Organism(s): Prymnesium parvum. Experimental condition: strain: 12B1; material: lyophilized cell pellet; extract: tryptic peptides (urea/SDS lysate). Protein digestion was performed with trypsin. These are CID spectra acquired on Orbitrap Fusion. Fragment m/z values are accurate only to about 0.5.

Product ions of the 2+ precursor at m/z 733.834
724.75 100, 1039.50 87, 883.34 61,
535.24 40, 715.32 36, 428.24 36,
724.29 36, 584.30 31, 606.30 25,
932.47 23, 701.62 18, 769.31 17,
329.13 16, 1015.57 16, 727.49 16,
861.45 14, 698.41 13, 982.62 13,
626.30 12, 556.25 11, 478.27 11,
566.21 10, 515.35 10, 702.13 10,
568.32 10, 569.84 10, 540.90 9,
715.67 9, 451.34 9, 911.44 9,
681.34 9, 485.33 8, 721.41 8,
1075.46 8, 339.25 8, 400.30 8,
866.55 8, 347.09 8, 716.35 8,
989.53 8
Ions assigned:
- 347.09: y3 +DGR
- 478.27: y4 +M
- 535.24: y5 +G
- 606.30: y6 +A
- 769.31: y7 +Y
- 883.34: y8 +N
- 1039.50: y10 +GV
- 569.84: y11++ +V
- 329.13: b4
- 428.24: b5 +V
- 485.33: b6 +G
- 584.30: b7 +V
- 698.41: b8 +N
- 861.45: b9 +Y
- 932.47: b10 +A
- 989.53: b11 +G
- 681.34: b8-NH3
- 400.30: a5
- 724.75: precursor-H2O++
Candidate: GAEAVGVNYAGMDGR (very strong)
Chemical formula: C60H95N19O22S | Calculated monoisotopic mass: 1465.6620 Da | Bonds covered: 9 of 14 | Protein match: Enoyl reductase (ER) domain-containing protein (AB1Y20_000384, A0AB34K8X8) | Protein positions: 206-220 | Species: Prymnesium parvum | Order not shown by the fragments: G1-A4, D13-R15